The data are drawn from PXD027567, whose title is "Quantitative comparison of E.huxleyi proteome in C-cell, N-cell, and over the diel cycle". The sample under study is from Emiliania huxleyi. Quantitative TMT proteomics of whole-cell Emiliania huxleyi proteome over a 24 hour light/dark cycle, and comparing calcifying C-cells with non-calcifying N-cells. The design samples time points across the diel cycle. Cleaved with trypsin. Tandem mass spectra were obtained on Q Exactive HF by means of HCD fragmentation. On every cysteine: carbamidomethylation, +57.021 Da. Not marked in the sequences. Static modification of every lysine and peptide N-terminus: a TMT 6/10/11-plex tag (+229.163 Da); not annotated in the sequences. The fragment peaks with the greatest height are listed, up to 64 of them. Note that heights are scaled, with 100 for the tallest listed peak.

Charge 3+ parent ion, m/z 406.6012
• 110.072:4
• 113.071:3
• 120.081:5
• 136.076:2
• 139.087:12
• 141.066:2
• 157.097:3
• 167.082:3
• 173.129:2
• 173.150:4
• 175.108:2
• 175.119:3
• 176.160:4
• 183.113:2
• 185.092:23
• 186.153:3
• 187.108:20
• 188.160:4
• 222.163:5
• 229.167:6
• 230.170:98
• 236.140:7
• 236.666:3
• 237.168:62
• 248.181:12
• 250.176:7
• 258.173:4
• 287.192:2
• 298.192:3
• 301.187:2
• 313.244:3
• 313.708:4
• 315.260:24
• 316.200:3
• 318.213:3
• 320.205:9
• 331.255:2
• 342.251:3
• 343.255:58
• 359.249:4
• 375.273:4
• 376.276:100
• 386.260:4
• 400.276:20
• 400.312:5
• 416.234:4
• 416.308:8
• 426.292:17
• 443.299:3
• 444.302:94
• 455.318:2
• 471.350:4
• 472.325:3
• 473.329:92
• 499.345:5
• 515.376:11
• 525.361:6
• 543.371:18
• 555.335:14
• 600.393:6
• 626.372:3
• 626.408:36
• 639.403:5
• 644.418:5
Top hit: LTVTTPK [0.98]
Precursor mass error: +1.7 ppm
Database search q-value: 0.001
Neutral mass: 1216.782 Da
Stretches of unproven order: none
Annotation: 230.17 [tag ion]; 237.17 [y2++]; 315.26 [a1]; 343.26 [b1]; 359.25 [y1-NH3]; 376.28 [y1]; 416.31 [a2]; 426.29 [b2-H2O]; 444.30 [b2]; 455.32 [y2-H2O]; 473.33 [y2]; 515.38 [a3]; 525.36 [b3-H2O]; 543.37 [b3]; 626.41 [b4-H2O]; 644.42 [b4]